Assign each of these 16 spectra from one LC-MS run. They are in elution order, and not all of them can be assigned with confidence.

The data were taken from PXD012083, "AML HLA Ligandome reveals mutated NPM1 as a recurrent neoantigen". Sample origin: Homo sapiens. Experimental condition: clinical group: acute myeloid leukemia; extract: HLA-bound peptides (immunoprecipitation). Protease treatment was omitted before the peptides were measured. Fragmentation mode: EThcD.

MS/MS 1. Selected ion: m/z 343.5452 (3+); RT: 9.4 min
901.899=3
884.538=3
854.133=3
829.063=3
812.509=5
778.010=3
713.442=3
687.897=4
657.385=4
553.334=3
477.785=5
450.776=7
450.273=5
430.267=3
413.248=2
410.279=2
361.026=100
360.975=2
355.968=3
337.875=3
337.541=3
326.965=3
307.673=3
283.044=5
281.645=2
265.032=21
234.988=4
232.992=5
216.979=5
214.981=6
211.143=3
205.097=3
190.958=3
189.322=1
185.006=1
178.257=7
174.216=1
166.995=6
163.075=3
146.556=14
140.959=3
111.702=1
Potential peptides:
#1 QVKRPSVSK (confidence 90%)
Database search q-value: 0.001; Species: Homo sapiens
Ions assigned:
prec-H2O+++ 337.541
prec-NH3+++ 337.875
c8++ 450.273
y8++ 450.776
z6 657.385
c6 713.442
c7 812.509
z8 884.538

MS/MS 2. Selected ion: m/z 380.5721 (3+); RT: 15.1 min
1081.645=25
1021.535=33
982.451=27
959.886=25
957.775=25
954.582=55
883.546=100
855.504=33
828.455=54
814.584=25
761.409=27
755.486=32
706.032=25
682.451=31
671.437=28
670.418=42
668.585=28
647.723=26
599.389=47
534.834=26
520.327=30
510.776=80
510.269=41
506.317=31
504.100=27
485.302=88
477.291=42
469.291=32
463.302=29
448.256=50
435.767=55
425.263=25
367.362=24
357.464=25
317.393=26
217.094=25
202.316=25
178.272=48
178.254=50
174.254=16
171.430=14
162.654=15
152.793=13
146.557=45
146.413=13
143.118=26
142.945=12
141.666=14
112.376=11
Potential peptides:
#1 AVVPSKRQRV (confidence 99%)
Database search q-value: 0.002; Species: Homo sapiens
Ions assigned:
a2 143.118
y7++ 435.767
int(PSKR) 469.291
z8++ 477.291
y8++ 485.302
c9++ 520.327
y9++ 534.834
c6 599.389
z5 670.418
c7 755.486
c8 883.546
z8+H 954.582

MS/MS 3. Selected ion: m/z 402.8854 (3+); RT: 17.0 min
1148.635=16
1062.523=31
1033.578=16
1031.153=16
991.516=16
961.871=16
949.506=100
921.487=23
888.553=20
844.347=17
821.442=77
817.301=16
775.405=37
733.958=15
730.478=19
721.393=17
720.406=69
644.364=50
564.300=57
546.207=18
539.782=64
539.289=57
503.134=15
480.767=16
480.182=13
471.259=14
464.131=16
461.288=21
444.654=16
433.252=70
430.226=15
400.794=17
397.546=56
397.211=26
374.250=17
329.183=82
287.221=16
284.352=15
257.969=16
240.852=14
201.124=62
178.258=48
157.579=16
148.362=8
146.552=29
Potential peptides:
#1 KTWMRTQQK (confidence 99%)
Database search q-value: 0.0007; Species: Homo sapiens
Ions assigned:
prec-NH3+++ 397.211
c3 433.252
c8++ 539.289
y8++ 539.782
c4 564.300
z5 644.364
c5 720.406
z6 775.405
c6 821.442
c7 949.506
z8 1062.523

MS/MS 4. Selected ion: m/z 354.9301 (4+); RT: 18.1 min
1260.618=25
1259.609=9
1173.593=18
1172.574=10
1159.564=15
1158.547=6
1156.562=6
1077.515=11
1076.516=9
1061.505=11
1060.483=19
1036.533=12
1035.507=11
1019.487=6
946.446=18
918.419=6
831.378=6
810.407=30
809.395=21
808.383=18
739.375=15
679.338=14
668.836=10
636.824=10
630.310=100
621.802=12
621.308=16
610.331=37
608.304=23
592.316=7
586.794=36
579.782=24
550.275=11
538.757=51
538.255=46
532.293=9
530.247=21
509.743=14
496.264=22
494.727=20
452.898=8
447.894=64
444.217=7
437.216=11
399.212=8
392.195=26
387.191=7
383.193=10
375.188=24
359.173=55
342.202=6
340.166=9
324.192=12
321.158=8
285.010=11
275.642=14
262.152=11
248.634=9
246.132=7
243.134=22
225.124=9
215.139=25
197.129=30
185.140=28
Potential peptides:
#1 EIVGGHEAQPHSR (confidence 99%)
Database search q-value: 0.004; Species: Homo sapiens
Ions assigned:
a2 215.139
b2-H2O 225.124
b2 243.134
z2 246.132
y4++ 248.634
y2 262.152
y8+++ 321.158
b3-H2O 324.192
y9+++ 340.166
b3 342.202
y10+++ 359.173
z3 383.193
y11+++ 392.195
y3 399.212
y4 496.264
z10++ 530.247
y10++ 538.255
y10++ iso1 538.757
z11++ 579.782
c11++ 586.794
z5 608.304
c6 610.331
b12++ 621.802
c12++ 630.310
z6 679.338
c7 739.375
z7 808.383
z7+H 809.395
c8 810.407
z8+H 946.446
y11-H2O 1156.562
z11 1158.547
z11+H 1159.564
c11 1172.574
c12 1259.609

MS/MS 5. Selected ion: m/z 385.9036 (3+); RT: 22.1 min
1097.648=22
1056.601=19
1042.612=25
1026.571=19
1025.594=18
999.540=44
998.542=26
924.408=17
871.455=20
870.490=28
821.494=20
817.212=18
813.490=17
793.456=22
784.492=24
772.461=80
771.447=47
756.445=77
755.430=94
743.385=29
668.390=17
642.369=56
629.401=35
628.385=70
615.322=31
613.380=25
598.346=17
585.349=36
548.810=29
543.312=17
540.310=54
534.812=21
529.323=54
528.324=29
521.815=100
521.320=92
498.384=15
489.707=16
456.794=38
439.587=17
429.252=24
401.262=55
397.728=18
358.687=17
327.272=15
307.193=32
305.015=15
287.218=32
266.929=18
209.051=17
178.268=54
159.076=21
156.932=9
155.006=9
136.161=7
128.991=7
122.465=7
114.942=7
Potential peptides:
#1 IRNQVRKEL (confidence 99%)
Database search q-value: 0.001; Species: Homo sapiens
Ions assigned:
c2 287.218
c3 401.262
c7++ 456.794
c8++ 521.320
y8++ 521.815
y4-NH3 528.324
c4 529.323
c5 628.385
z5+H 629.401
y6-NH3 755.430
z6 756.445
y6 772.461
c6 784.492
z7 870.490
y8-NH3 1025.594
y8 1042.612

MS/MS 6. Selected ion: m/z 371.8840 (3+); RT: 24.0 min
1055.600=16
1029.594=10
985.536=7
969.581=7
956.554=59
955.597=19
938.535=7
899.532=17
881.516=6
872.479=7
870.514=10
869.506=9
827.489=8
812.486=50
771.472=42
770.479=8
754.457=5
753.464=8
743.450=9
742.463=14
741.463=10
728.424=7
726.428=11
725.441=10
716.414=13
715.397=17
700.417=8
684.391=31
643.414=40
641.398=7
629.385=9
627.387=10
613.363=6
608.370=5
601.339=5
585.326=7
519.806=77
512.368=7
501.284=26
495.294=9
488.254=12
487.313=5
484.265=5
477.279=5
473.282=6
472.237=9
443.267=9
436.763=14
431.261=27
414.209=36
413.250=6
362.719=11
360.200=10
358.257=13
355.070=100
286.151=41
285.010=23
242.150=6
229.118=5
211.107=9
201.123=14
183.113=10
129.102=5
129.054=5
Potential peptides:
#1 EVGKVIQQGR (confidence 99%)
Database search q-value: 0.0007; Species: Homo sapiens
Ions assigned:
a2 201.123
b2-H2O 211.107
b2 229.118
y3 360.200
c4 431.261
y8++ 443.267
z4 472.237
y4 488.254
b5-H2O 495.294
z5 585.326
y5 601.339
c6 643.414
z6 684.391
y6 700.417
c7 771.472
z7 812.486
z8 869.506
z8+H 870.514
c8 899.532
c9 956.554
z9+H 969.581

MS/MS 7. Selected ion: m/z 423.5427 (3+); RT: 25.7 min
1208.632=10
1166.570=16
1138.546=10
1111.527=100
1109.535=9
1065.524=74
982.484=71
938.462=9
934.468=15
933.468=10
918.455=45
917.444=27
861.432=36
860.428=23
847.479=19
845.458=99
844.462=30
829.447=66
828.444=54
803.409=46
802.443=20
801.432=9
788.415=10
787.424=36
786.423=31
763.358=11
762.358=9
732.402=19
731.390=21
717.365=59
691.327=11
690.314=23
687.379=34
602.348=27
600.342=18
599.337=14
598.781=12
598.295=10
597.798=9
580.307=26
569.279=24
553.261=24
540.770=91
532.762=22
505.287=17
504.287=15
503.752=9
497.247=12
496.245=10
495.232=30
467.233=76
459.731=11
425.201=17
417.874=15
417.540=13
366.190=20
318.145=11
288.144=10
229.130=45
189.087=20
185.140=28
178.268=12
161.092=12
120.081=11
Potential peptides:
#1 STFGGLHQHER (confidence 99%)
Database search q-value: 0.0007; Species: Homo sapiens
Ions assigned:
imm F 120.081
a2 161.092
b2 189.087
z2 288.144
b3-H2O 318.145
prec-H2O+++ 417.540
prec-NH3+++ 417.874
z3 425.201
c5 467.233
z9++ 532.762
y9++ 540.770
z4 553.261
y4 569.279
c6 580.307
z5 690.314
z5+H 691.327
c7 717.365
z6 803.409
z7 860.428
z7+H 861.432
z8 917.444
z8+H 918.455
y8 933.468
c9 982.484
z9+H 1065.524
c10 1111.527
z10+H 1166.570

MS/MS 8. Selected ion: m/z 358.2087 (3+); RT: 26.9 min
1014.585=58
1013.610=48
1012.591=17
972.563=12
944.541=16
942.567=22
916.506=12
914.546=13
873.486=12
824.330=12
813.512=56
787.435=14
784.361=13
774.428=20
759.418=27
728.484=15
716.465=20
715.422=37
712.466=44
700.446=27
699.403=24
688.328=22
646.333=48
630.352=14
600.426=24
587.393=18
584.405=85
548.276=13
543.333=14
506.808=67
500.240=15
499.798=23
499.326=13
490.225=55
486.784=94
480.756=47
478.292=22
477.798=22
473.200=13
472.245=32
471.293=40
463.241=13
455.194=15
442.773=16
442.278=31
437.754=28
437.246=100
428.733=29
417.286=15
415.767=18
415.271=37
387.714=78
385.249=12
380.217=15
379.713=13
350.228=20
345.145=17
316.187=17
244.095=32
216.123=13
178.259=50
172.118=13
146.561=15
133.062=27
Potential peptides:
#1 DQTQRKVVV (confidence 99%)
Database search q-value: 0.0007; Species: Homo sapiens
Ions assigned:
c1 133.062
b2 244.095
b3 345.145
c6++ 387.714
y7++ 415.271
b7++ 428.733
c7++ 437.246
b4-H2O 455.194
z8++ 471.293
b4 473.200
c8++ 486.784
c4 490.225
z5 584.405
y5 600.426
c5 646.333
z6 712.466
y6 728.484
c6 774.428
z7 813.512
c7 873.486
c8 972.563

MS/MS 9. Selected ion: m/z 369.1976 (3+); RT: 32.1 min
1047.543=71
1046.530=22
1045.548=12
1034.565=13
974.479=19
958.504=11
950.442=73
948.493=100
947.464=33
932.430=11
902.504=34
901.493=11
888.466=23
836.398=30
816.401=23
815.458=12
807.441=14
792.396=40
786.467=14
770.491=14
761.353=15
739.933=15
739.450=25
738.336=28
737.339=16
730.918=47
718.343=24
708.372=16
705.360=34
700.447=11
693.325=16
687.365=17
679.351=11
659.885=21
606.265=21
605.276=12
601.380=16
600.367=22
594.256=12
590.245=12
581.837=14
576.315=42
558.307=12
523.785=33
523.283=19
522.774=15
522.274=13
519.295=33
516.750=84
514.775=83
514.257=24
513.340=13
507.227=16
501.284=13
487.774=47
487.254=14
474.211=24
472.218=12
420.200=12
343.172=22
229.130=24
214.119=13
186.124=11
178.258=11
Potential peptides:
#1 MGSDVSVVRR (confidence 99%)
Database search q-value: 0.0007; Species: Homo sapiens
Ions assigned:
y9++ 487.774
c5 507.227
z4 513.340
c6 594.256
z5 600.367
z5+H 601.380
c7 693.325
z6+H 700.447
c8 792.396
z8 901.493
z8+H 902.504
c9 948.493

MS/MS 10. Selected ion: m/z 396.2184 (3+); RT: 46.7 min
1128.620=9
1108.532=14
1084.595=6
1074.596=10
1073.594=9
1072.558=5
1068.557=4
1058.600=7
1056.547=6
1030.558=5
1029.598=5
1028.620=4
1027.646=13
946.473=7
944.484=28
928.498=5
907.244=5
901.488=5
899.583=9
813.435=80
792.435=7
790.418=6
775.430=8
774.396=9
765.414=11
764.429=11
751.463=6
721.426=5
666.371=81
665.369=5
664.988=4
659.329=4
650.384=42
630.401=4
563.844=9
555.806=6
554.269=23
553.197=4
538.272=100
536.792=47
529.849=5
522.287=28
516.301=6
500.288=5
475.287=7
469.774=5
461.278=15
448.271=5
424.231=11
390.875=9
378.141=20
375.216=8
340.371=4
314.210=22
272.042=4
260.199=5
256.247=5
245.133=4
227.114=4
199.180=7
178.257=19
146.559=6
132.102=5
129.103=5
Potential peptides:
#1 SRYNKFMKI (confidence 99%)
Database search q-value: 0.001; Species: Homo sapiens
Ions assigned:
y1 132.102
b2-NH3 227.114
y2 260.199
z3 375.216
c3 424.231
z4 522.287
c8++ 536.792
c4 538.272
z5 650.384
c5 666.371
z6 764.429
c6 813.435
z7+H 928.498
c7 944.484
c8 1072.558
z8+H 1084.595

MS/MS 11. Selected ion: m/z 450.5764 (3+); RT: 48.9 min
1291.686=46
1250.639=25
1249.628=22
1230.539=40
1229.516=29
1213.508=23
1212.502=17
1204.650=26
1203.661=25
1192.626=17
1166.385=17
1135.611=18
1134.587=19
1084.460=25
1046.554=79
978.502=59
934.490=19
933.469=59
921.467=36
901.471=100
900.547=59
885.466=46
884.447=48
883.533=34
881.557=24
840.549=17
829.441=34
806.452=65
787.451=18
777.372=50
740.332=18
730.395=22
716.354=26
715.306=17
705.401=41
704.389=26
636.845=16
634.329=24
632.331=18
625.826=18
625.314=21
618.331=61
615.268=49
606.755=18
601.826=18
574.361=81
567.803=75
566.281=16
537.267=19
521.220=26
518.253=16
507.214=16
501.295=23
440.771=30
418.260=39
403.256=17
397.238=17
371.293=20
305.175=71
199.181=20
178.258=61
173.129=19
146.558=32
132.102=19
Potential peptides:
#1 MRIRMTDGRTL (confidence 99%)
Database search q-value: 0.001; Species: Homo sapiens
Ions assigned:
y1 132.102
c2 305.175
c3 418.260
c9++ 567.803
c4 574.361
z10++ 601.826
c10++ 618.331
c5-H 704.389
c5 705.401
z7 777.372
c6 806.452
c7 921.467
z8 933.469
c8 978.502
z9 1046.554
c9 1134.587
z10+H 1203.661

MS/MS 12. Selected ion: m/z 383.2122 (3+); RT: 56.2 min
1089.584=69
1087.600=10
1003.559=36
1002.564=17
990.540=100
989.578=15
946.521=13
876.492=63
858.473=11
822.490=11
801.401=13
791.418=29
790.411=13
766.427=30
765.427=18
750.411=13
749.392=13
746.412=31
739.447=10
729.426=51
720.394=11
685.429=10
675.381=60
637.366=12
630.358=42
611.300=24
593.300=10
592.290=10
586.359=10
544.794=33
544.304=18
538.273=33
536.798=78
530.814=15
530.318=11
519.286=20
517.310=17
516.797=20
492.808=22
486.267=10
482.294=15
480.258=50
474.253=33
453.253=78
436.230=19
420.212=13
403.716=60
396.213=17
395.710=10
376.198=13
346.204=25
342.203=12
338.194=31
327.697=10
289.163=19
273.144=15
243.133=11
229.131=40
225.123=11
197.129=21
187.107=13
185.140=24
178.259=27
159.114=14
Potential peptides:
#1 ELVDRVFNR (confidence 99%)
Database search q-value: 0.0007; Species: Homo sapiens
Ions assigned:
b2-H2O 225.123
b2 243.133
z2 273.144
y2 289.163
z5++ 338.194
b3 342.203
y5++ 346.204
z6++ 395.710
y6++ 403.716
z3 420.212
y3 436.230
y7++ 453.253
c4 474.253
z4 519.286
c5 630.358
z5 675.381
c6 729.426
z6 790.411
z6+H 791.418
c7 876.492
c8 990.540
z8 1002.564

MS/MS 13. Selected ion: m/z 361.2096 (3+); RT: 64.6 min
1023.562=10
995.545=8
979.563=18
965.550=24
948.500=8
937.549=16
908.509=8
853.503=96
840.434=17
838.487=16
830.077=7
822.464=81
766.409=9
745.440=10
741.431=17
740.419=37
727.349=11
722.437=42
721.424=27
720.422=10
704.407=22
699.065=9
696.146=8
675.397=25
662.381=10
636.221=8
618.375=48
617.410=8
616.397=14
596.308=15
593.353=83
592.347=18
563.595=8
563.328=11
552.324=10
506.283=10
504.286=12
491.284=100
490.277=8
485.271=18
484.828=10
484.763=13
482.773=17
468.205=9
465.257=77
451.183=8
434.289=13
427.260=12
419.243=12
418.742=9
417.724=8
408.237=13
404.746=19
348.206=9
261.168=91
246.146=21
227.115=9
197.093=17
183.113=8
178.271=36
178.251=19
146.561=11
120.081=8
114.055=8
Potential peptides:
#1 SRFGKFIQV (confidence 99%)
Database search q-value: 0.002
Ions assigned:
imm F 120.081
b2-NH3 227.115
y2 246.146
c2 261.168
c3 408.237
b7++ 418.742
c7++ 427.260
c4 465.257
b8++ 482.773
z4 490.277
c8++ 491.284
c5-H 592.347
c5 593.353
z5 618.375
z6 675.397
c6 740.419
z7 822.464
y7 838.487
c7 853.503

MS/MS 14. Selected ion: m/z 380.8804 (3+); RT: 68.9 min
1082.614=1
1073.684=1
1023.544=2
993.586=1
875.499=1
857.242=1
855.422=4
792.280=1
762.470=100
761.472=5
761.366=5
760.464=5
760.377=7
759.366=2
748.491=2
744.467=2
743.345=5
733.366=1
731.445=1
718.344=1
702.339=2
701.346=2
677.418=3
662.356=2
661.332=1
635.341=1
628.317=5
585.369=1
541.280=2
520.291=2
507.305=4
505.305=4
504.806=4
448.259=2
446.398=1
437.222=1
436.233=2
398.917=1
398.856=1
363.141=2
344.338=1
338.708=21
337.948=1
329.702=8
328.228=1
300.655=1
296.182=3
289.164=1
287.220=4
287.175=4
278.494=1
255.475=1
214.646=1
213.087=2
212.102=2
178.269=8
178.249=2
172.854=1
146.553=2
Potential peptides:
#1 LRYGKIM[Oxidation]IM (confidence 80%)
Ions assigned:
c2 287.220
c7++ 448.259
c8++ 504.806
c8++ iso1 505.305
c4 507.305
z5 635.341
b6 731.445
c6 748.491
z7 855.422

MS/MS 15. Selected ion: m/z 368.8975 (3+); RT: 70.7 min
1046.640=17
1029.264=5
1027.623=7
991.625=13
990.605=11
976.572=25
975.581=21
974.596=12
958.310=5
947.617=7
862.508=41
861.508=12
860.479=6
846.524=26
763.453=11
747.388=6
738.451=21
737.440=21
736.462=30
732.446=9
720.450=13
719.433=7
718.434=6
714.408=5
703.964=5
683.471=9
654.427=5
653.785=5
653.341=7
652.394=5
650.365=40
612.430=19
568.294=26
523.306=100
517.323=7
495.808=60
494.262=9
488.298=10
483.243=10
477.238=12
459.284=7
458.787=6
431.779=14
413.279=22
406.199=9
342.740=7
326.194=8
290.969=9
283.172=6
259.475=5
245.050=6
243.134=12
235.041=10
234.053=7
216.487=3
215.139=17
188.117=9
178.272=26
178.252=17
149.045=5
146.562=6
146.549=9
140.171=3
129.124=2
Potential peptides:
#1 LEYARLVKL (confidence 99%)
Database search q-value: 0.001; Species: Homo sapiens
Ions assigned:
a2 215.139
b2 243.134
b3 406.199
y7++ 431.779
b4 477.238
z8++ 488.298
c4 494.262
c8++ 495.808
z5 612.430
c5 650.365
z6 683.471
c6 763.453
z7 846.524
c7-H 861.508
c7 862.508
z8 975.581
c8 990.605

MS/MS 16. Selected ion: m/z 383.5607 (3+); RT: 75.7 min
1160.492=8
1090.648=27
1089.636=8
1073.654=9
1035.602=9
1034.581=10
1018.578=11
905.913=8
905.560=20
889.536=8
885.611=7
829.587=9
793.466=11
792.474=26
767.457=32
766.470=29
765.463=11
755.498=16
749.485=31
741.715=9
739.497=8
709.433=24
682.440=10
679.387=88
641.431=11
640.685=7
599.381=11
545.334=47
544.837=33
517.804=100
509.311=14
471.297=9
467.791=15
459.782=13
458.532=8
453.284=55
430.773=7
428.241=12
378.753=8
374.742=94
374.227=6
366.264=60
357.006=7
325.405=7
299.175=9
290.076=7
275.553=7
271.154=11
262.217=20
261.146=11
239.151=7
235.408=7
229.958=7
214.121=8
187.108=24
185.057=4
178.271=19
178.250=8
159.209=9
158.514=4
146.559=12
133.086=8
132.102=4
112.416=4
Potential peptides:
#1 DVYRKLIEL (confidence 99%)
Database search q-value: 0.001; Species: Homo sapiens
Ions assigned:
y1 132.102
a2 187.108
y2 261.146
y3 374.227
c7++ 453.284
z7++ 459.782
y7++ 467.791
z4 471.297
z8++ 509.311
c8++ 517.804
c5 679.387
z6 755.498
c6 792.474
c7 905.560